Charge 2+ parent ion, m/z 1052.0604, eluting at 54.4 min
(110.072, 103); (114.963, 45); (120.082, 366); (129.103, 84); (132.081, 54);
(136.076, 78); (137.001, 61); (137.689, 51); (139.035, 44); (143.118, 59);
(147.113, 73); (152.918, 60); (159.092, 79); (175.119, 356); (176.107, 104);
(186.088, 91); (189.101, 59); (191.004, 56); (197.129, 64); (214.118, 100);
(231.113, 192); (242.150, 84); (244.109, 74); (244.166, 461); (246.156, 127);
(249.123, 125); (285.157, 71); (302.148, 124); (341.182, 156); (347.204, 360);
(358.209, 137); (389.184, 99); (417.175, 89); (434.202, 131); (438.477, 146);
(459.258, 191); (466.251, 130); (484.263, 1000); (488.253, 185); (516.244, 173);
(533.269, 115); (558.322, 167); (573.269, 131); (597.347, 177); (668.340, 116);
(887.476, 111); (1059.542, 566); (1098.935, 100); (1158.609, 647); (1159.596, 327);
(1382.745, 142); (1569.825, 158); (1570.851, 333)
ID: FTANVGIQIVGDDLTVTNPK as its M+1 isotope
Probability: 0.90
Modifications: none | Formula: C93H152N24O31 | Cleavages seen: 11 of 19 | Protein: Gamma-enolase (ENO2, P09104) | Position in protein: 307-326 | Protein's organism: Homo sapiens | Measured neutral mass: 2102.106 Da (M+1 peak) | Residues whose order the peaks leave open: F1-T2, A3-N4, G6-I9, G11-D12, D13-T15
Fragment assignments:
(110.072, 103) = ?; (114.963, 45) = ?; (120.082, 366) = imm(F); (129.103, 84) = y1-H2O; (132.081, 54) = ?;
(136.076, 78) = ?; (137.001, 61) = ?; (137.689, 51) = ?; (139.035, 44) = ?; (143.118, 59) = ?;
(147.113, 73) = y1; (152.918, 60) = ?; (159.092, 79) = ?; (175.119, 356) = ?; (176.107, 104) = ?;
(186.088, 91) = int AN; (189.101, 59) = ?; (191.004, 56) = ?; (197.129, 64) = ?; (214.118, 100) = int NV;
(231.113, 192) = b2-H2O; (242.150, 84) = int IQ; (244.109, 74) = ?; (244.166, 461) = y2; (246.156, 127) = ?;
(249.123, 125) = b2; (285.157, 71) = int ANV; (302.148, 124) = b3-H2O; (341.182, 156) = y3-NH3; (347.204, 360) = ?;
(358.209, 137) = y3; (389.184, 99) = ?; (417.175, 89) = b4-NH3; (434.202, 131) = b4; (438.477, 146) = ?;
(459.258, 191) = y4; (466.251, 130) = ?; (484.263, 1000) = ?; (488.253, 185) = ?; (516.244, 173) = b5-NH3;
(533.269, 115) = b5; (558.322, 167) = y5; (573.269, 131) = b6-NH3; (597.347, 177) = ?; (668.340, 116) = ?;
(887.476, 111) = y8; (1059.542, 566) = y10; (1098.935, 100) = ?; (1158.609, 647) = y11; (1159.596, 327) = ?;
(1382.745, 142) = ?; (1569.825, 158) = y15; (1570.851, 333) = ?

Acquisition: Taxon: Homo sapiens. The proteins underwent trypsin digestion. The fragments were produced by HCD.